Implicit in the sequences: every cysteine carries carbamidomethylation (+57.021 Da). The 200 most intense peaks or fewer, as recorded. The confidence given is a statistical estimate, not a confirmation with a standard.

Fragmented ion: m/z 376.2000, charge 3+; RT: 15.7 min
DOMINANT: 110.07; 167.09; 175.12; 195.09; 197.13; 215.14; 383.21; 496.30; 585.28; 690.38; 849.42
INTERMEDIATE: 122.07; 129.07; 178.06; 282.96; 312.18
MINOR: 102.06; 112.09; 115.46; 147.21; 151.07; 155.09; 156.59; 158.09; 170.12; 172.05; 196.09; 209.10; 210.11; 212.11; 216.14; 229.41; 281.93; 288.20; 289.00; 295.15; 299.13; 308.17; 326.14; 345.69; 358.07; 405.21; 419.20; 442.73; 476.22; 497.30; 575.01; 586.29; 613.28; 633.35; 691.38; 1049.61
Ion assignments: y1 +R = 175.12; y2 +H = 312.18; y2 2+ = 156.59; y3 +A = 383.21; y4 +L = 496.30; y5 +H = 633.35; y6 +G = 690.38; y6 2+ = 345.69; y8 2+ +GH = 442.73; y1-NH3 = 158.09; y2-NH3 = 295.15; b4-H2O = 419.20; b5-H2O = 476.22; b6-H2O = 613.28; a1 = 102.06; a2 = 215.14; internal GH-CO = 167.09; internal GH = 195.09; internal AH = 209.10; internal IGH = 308.17; H immonium = 110.07; R-NH3 immonium = 112.09; internal GH isotope = 196.09; a2 isotope = 216.14; y4 isotope = 497.30; y6 isotope = 691.38
Likeliest peptide: EIGHGHLAHR
Certainty: 99%
Theoretical neutral mass: 1125.5792 Da; Precursor error: -0.9 ppm; Explained intensity: 64%; Bonds covered: 7 of 9; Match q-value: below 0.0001; Source protein: Polyribonucleotide nucleotidyltransferase (pnp, A0AA87NT67)

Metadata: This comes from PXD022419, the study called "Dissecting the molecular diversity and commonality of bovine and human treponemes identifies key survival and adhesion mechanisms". The sample: material: cell pellet. The proteins had been digested by trypsin. MS/MS acquired on Q Exactive.